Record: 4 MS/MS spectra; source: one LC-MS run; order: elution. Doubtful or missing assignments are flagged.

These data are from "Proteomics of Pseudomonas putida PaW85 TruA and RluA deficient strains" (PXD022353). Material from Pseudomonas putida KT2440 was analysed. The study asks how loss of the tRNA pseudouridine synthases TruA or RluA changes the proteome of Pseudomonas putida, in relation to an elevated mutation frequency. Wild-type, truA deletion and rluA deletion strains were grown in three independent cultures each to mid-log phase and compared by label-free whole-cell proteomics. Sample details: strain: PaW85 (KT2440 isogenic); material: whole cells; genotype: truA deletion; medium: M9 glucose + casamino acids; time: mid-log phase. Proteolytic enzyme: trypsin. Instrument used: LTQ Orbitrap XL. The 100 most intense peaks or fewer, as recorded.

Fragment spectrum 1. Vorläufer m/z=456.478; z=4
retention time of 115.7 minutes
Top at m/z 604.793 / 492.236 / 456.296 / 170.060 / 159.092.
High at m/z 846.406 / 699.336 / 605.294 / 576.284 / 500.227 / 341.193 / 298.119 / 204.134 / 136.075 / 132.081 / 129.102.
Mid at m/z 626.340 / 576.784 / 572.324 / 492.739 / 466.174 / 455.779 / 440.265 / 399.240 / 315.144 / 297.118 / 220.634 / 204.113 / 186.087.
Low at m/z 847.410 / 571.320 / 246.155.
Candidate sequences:
1. WQANLGPAHFGSDVHGK with an M+2 precursor, almost certain
Monoisotopic mass: 1819.8754 Da
Matched peaks: 129.10 y(1)-H2O, 159.09 Imm-W, 186.09 AN internal, 204.13 y(2), 220.63 y(4) 2+, 298.12 b(2)-NH3, 315.14 b(2), 341.19 y(3), 440.27 y(4), 492.24 y(9) 2+, 492.74 y(9) 2+ 13C, 500.23 b(4), 576.28 y(11) 2+, 576.78 y(11) 2+ 13C, 604.79 y(12) 2+, 605.29 y(12) 2+ 13C, 699.34 y(7), 846.41 y(8), 847.41 y(8) 13C

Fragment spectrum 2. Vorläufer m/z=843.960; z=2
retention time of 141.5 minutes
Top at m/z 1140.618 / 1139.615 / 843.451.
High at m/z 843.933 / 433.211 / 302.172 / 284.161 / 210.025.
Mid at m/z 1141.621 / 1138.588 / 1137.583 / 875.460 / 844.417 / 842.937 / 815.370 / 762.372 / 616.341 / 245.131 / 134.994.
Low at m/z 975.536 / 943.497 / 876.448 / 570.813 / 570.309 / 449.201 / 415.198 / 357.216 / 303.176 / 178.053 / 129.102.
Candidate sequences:
1. STLMIPVQAQGGLGQGK with an M+2 precursor, highly likely
Monoisotopic mass: 1683.8978 Da
Matched peaks: 129.10 y(1)-H2O, 245.13 LM internal, 284.16 b(3)-H2O, 302.17 b(3), 303.18 b(3) 13C, 415.20 b(4)-H2O, 433.21 b(4), 570.31 y(12) 2+, 570.81 y(12) 2+ 13C, 616.34 y(7), 943.50 y(10), 1139.62 y(12), 1140.62 y(12) 13C, 1141.62 y(12) 13C2

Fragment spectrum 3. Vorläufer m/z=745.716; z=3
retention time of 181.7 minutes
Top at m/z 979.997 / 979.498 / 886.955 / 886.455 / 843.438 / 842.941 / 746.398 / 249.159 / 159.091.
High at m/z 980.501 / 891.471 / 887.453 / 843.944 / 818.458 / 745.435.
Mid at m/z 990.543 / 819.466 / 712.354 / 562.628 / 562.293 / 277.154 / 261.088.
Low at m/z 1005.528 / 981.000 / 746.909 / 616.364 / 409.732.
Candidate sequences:
1. YLWSPEGQEIAAANYLRPR with an M+1 precursor, about even
Matched peaks: 159.09 Imm-W, 249.16 a(2), 277.15 b(2), 409.73 y(6) 2+, 818.46 y(6), 819.47 y(6) 13C, 842.94 y(15) 2+, 843.44 y(15) 2+ 13C, 843.94 y(15) 2+ 13C2, 886.46 y(16) 2+, 886.96 y(16) 2+ 13C, 887.45 y(16) 2+ 13C2, 979.50 y(17) 2+, 980.00 y(17) 2+ 13C, 980.50 y(17) 2+ 13C2, 981.00 y(17) 2+ 13C3

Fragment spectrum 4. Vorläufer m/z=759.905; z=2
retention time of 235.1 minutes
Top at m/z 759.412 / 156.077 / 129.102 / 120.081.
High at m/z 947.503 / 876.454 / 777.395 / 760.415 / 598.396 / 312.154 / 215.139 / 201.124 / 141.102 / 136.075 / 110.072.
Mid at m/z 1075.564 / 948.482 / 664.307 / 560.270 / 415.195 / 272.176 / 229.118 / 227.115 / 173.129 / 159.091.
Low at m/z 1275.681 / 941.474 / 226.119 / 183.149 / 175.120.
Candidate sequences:
1. ELSLQAVIAWEMK with an M+1 precursor, almost certain
Monoisotopic mass: 1516.7960 Da
Matched peaks: 129.10 y(1)-H2O, 159.09 Imm-W, 215.14 a(2), 312.15 b(3)-H2O, 664.31 y(5), 777.40 y(6), 876.45 y(7), 947.50 y(8), 1075.56 y(9), 1275.68 y(11)